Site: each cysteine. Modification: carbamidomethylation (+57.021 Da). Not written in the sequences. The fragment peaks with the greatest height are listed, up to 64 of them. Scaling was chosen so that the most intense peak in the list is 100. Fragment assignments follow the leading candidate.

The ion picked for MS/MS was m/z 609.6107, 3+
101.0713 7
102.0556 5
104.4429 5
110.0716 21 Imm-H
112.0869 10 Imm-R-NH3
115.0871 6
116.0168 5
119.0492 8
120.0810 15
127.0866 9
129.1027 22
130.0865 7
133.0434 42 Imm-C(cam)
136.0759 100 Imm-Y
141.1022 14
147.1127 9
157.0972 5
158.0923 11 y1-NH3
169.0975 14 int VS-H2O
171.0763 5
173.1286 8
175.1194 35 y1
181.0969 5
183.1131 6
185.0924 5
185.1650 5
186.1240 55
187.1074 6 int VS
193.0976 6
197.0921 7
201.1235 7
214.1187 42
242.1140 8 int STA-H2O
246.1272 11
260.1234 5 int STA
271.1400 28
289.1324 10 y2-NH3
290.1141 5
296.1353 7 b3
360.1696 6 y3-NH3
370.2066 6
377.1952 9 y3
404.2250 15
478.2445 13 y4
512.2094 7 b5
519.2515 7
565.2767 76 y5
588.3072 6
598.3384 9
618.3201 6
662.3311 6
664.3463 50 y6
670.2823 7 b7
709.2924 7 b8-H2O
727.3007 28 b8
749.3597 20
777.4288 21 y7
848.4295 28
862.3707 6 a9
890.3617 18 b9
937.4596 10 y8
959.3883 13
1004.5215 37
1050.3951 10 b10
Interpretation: TGHTDSAGYCLVSTAMR
Estimated confidence: 99%
Formula: C74H119N23O27S2
Backbone bonds with an ion: 11 of 16
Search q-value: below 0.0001
Protein's organism: Bordetella bronchiseptica
Neutral mass: 1825.810 Da

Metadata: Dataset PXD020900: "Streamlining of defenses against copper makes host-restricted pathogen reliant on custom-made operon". In terms of species, the sample is from Bordetella bronchiseptica. The study examines how Bordetella species cope with copper excess. Bacteria grown in Stainer-Scholte medium with or without 2 mM CuSO4 were analysed by shotgun proteomics of soluble and insoluble fractions to find copper-induced proteins. The protease here was trypsin. Mass spectrometer: Q Exactive.